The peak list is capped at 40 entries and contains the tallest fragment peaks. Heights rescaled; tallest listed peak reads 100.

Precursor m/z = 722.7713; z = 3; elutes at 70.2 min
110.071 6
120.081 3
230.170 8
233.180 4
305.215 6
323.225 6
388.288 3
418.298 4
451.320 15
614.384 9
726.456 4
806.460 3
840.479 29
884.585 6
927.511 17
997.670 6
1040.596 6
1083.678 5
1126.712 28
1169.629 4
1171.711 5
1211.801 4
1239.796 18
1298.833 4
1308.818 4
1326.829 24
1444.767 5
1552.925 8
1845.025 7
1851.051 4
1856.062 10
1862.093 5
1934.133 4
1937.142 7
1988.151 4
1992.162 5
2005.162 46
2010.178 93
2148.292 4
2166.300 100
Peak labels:
451.32: y1 +K(tmtpro)
614.38: y2 +Y
840.48: y4 +PE
927.51: y5 +S
1040.60: y6 +I
1169.63: y7 +E
884.59: b2 +(tmtpro)-FK(tmtpro)
997.67: b3 +I
1126.71: b4 +E
1239.80: b5 +I
1326.83: b6 +S
1552.93: b8 +PE
1308.82: b6-18
1211.80: a5
1298.83: a6
2166.30: prec
120.08: immonium F
305.22: whole tag
Hits:
1. (tmtpro)-FK(tmtpro)IEISPEYK(tmtpro) (0.99)
Chemical formula: C84[13C]21H167N15[15N]6O26
Precursor error: +0.1 ppm
Backbone bonds with an ion: 7 of 9
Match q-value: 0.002
From protein: Vascular cell adhesion protein 1 (Vcam1, P29534)
Protein positions: 25-34
Specificity: one end was not made by the enzyme
Order not fixed by the main ion series: F1-K2, P7-E8

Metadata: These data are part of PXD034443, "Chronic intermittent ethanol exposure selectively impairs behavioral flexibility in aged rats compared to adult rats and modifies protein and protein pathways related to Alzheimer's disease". Taxonomy: Rattus norvegicus. Sample conditions: material: hippocampus; time: young adult (8 weeks old at start); tmt mix: ethanol gavage and water gavage rats; fraction: 15. For digestion, trypsin was used. Instrument for these spectra: Q Exactive HF.